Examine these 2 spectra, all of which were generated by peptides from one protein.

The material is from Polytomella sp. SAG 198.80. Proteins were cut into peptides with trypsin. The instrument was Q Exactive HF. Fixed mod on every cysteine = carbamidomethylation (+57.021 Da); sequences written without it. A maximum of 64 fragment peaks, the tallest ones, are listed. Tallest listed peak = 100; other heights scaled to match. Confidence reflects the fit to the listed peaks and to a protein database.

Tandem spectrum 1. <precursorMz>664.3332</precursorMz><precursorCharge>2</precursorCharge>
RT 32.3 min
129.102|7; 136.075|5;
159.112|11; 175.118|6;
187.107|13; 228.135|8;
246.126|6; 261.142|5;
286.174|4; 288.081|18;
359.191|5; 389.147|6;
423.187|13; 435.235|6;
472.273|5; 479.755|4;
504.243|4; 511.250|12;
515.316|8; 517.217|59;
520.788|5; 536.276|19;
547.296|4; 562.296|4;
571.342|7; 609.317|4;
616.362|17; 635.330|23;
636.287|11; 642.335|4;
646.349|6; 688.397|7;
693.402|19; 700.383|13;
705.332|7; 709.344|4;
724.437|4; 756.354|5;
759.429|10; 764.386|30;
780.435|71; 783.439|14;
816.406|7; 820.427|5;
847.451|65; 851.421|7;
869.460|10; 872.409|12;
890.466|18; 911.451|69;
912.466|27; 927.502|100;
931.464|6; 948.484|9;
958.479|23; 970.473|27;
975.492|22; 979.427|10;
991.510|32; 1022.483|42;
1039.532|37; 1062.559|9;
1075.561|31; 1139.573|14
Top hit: DGDLFSYINKR (99%)
Fragment ions:
129.102|7 <?>; 136.075|5 <imm. Y>;
159.112|11 <?>; 175.118|6 <y1>;
187.107|13 <?>; 228.135|8 <?>;
246.126|6 <?>; 261.142|5 <?>;
286.174|4 <?>; 288.081|18 <b3>;
359.191|5 <?>; 389.147|6 <?>;
423.187|13 <?>; 435.235|6 <?>;
472.273|5 <?>; 479.755|4 <?>;
504.243|4 <?>; 511.250|12 <internal-LFSY>;
515.316|8 <?>; 517.217|59 <?>;
520.788|5 <?>; 536.276|19 <?>;
547.296|4 <?>; 562.296|4 <?>;
571.342|7 <?>; 609.317|4 <?>;
616.362|17 <?>; 635.330|23 <?>;
636.287|11 <?>; 642.335|4 <?>;
646.349|6 <?>; 688.397|7 <?>;
693.402|19 <y5>; 700.383|13 <?>;
705.332|7 <?>; 709.344|4 <?>;
724.437|4 <?>; 756.354|5 <?>;
759.429|10 <?>; 764.386|30 <?>;
780.435|71 <y6>; 783.439|14 <?>;
816.406|7 <?>; 820.427|5 <?>;
847.451|65 <?>; 851.421|7 <?>;
869.460|10 <?>; 872.409|12 <?>;
890.466|18 <?>; 911.451|69 <?>;
912.466|27 <?>; 927.502|100 <y7>;
931.464|6 <?>; 948.484|9 <?>;
958.479|23 <?>; 970.473|27 <?>;
975.492|22 <?>; 979.427|10 <?>;
991.510|32 <?>; 1022.483|42 <?>;
1039.532|37 <?>; 1062.559|9 <?>;
1075.561|31 <?>; 1139.573|14 <?>

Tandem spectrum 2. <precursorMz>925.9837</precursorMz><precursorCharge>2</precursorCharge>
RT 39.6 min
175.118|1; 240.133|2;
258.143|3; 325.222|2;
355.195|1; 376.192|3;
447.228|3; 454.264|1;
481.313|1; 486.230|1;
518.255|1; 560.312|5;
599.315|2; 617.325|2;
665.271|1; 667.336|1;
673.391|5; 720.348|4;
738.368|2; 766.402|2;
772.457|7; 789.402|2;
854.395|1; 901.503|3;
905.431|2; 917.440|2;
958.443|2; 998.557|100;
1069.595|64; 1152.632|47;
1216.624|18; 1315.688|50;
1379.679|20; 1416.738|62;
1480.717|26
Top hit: VGTITYM(+15.99)APEVLLAGSGR (99%)
Fragment ions:
175.118|1 <y1>; 240.133|2 <b3-H2O>;
258.143|3 <b3>; 325.222|2 <?>;
355.195|1 <?>; 376.192|3 <y4>;
447.228|3 <y5>; 454.264|1 <b5-H2O>;
481.313|1 <?>; 486.230|1 <?>;
518.255|1 <?>; 560.312|5 <y6>;
599.315|2 <?>; 617.325|2 <b6-H2O>;
665.271|1 <?>; 667.336|1 <?>;
673.391|5 <y7>; 720.348|4 <?>;
738.368|2 <?>; 766.402|2 <?>;
772.457|7 <y8>; 789.402|2 <?>;
854.395|1 <?>; 901.503|3 <y9>;
905.431|2 <?>; 917.440|2 <?>;
958.443|2 <?>; 998.557|100 <y10>;
1069.595|64 <y11>; 1152.632|47 <y12-CH4SO>;
1216.624|18 <y12>; 1315.688|50 <y13-CH4SO>;
1379.679|20 <y13>; 1416.738|62 <y14-CH4SO>;
1480.717|26 <?>

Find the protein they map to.
Protein kinase domain-containing protein (PPAR00522_LOCUS1216, A0A7S0Y9W3, Polytomella parva).

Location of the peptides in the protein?
DGDLFSYINKR (101-111), VGTITYMAPEVLLAGSGR (188-205).

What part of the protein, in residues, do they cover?
Out of 365 residues, 29; that is 8%.